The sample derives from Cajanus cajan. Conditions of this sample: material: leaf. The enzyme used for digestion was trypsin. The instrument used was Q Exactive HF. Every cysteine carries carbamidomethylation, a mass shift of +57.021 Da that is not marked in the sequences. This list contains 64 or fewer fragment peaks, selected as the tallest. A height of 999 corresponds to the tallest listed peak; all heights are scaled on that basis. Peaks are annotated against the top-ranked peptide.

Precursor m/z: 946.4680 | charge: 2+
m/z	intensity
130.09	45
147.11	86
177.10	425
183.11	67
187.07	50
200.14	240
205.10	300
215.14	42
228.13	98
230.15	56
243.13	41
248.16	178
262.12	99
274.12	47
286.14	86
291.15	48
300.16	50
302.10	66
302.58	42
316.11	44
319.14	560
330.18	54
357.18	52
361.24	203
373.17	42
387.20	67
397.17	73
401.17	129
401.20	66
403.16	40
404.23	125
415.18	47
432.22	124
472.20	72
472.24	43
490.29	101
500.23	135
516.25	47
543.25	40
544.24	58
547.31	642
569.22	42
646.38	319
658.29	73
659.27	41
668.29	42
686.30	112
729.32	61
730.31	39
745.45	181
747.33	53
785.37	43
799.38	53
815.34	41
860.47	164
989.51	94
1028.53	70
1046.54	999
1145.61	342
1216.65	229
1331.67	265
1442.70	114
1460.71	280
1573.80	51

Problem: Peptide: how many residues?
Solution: Residues: 18.

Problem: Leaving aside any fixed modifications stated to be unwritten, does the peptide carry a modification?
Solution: No, none.

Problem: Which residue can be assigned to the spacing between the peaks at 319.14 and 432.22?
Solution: The match is leucine or isoleucine (L/I): gap 113.08, residue mass 113.08.

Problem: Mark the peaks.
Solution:
- y1, 147.11
- y2, 248.16
- y3, 361.24
- y4, 490.29
- y5, 547.31
- y6, 646.38
- y7, 745.45
- y8, 860.47
- y9, 989.51
- y10, 1046.54
- y11, 1145.61
- y12, 1216.65
- y13, 1331.67
- y14, 1460.71
- y15, 1573.80
- b2, 205.10
- b3, 319.14
- b4, 432.22
- b7, 747.33
- y1-NH3, 130.09
- y2-H2O, 230.15
- y10-H2O, 1028.53
- y14-H2O, 1442.70
- b5-NH3, 544.24
- b6-H2O, 658.29
- b6-NH3, 659.27
- b7-H2O, 729.32
- b7-NH3, 730.31
- a2, 177.10
- a3, 291.15
- a4, 404.23
- internal DA, 187.07
- internal NI-CO, 200.14
- internal LT, 215.14
- internal NI, 228.13
- internal IE, 243.13
- internal FN, 262.12
- internal DAV, 286.14
- internal GEL, 300.16
- internal GED, 302.10
- internal EDA, 316.11
- internal NIE, 357.18
- internal VGED, 401.17
- internal GELT, 401.20
- internal EDAV, 415.18
- internal NIED, 472.20

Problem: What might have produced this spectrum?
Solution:
1. GFNIEDAVGEDVVGELTK (confidence 99%)

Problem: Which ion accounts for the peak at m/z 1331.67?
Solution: m/z 1331.67: y13, the last 13 residues (DAVGEDVVGELTK), charge 1+.